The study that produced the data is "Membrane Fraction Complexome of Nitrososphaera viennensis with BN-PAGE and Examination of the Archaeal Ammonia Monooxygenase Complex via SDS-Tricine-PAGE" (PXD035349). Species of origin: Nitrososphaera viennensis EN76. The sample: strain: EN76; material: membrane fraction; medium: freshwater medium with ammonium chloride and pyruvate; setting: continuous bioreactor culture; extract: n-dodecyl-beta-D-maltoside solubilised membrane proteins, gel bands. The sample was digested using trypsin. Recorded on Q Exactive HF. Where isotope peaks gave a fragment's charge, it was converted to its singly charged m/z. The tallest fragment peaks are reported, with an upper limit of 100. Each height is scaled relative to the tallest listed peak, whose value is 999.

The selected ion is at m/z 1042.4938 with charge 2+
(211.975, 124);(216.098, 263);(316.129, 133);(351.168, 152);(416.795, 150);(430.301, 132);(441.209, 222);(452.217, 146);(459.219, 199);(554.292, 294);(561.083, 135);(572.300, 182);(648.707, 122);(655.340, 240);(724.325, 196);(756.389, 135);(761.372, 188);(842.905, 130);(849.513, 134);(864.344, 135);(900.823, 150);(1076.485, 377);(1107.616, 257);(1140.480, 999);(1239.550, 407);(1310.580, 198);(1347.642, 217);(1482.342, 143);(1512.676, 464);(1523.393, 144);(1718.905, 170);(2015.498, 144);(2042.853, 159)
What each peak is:
m/z 351.168: y3
m/z 452.217: y4
m/z 724.325: y7
m/z 1140.480: y11
m/z 1239.550: y12
m/z 1310.580: y13
m/z 1512.676: y15
m/z 459.219: b5
m/z 572.300: b6
m/z 761.372: y8-CH4SO
m/z 1076.485: y11-CH4SO
m/z 441.209: b5-H2O
m/z 554.292: b6-H2O
m/z 655.340: b7-H2O
m/z 756.389: b8-H2O
m/z 216.098: int. NT
Leading candidate: SGVNTLTTAVGEETGTNTGKM[Oxidation]
Chance of being right: 90%
Modifications: oxidation on M21
Theoretical neutral mass: 2082.9739 Da
Explained intensity: 64%
Backbone bonds with an ion: 8 of 20
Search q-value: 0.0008
Organism: Nitrososphaera viennensis
Neutral mass: 2082.973 Da
Peptide ends: one end was not made by the enzyme